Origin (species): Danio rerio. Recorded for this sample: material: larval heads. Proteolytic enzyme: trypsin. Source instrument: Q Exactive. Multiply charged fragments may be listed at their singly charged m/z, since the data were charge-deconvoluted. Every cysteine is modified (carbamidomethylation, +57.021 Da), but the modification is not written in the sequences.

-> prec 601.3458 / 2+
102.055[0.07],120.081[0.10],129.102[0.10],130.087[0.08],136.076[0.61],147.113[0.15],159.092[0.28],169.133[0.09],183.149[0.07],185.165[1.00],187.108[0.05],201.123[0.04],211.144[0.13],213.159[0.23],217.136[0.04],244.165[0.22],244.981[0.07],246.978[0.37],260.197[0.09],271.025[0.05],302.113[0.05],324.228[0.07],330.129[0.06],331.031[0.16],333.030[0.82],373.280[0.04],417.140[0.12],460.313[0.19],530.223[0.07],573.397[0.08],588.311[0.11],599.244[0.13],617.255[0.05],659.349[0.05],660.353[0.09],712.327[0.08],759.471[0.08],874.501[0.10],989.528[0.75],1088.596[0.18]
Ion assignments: y1-H2O 129.102, y1-NH3 130.087, y1 147.113, imm(W) 159.092, a2 185.165, int. IS 201.123, b2 213.159, y2 260.197, int. DW 302.113, int. VDD 330.129, y3 373.280, int. DDW 417.140, y4 460.313, int. DDWI 530.223, y5 573.397, y6 759.471, y7 874.501, y8 989.528, y9 1088.596
Call: IVDDWISLLK
Match probability: 99%
Modifications: none
Molecular formula: C57H92N12O16
Mass error: +1.3 ppm
Share of listed intensity explained: 52%
Order not fixed by the main ion series: none